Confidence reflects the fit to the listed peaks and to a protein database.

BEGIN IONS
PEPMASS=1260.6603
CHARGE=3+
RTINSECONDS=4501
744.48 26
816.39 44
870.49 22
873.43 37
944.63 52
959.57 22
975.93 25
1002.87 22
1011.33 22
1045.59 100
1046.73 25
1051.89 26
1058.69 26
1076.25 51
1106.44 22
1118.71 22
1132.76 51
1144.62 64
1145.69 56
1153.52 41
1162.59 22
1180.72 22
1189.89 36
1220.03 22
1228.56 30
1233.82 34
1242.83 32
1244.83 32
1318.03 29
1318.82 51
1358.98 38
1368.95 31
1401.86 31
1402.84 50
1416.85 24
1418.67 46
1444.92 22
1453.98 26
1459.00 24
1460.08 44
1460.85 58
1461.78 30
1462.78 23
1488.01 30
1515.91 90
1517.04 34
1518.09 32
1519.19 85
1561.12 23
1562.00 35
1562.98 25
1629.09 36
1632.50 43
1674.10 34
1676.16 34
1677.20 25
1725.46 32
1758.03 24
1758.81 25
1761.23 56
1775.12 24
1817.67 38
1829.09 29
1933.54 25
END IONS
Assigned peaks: {"744.48": "y7", "873.43": "y8", "944.63": "y9", "1045.59": "y10", "1144.62": "y11", "1401.86": "y13", "1515.91": "y14", "1629.09": "y15", "1758.03": "y16", "1829.09": "y17", "1228.56": "y23^2", "975.93": "b19^2", "1076.25": "b21^2", "1132.76": "b22^2", "1189.89": "b23^2", "1418.67": "b27^2", "1453.98": "b28^2", "1632.50": "b31^2", "1002.87": "b20-H2O^2", "1180.72": "b23-H2O^2", "1444.92": "b28-H2O^2", "1046.73": "y10 13C", "1145.69": "y11 13C", "1517.04": "y14 13C"}
Top hit: LNGGAM[Oxidation]RVPTPN[Deamidated]VSLVDLVAELNQEVTAEEVNAALK via the M+1 peak
How sure: 30%
Next best: LN[Deamidated]GGAM[Oxidation]RVPTPNVSLVDLVAELN[Deamidated]QEVTAEEVNAALK - 20%; LN[Deamidated]GGAM[Oxidation]RVPTPN[Deamidated]VSLVDLVAELNQEVTAEEVNAALK - 20%; LN[Deamidated]GGAM[Oxidation]RVPTPNVSLVDLVAELNQ[Deamidated]EVTAEEVNAALK - 5%
Observed mass: 3778.959 Da (M+1 peak)

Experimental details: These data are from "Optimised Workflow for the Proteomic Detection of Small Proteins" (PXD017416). The sample was sourced from Bacillus subtilis subsp. subtilis str. 168. Experimental condition: strain: 168 trp+; material: cells (intracellular proteins); extract: Lys-C digest; method: LTQ Orbitrap Elite, CID. The data were collected using CID fragmentation. The fragment scans are low resolution (about ±0.5 m/z).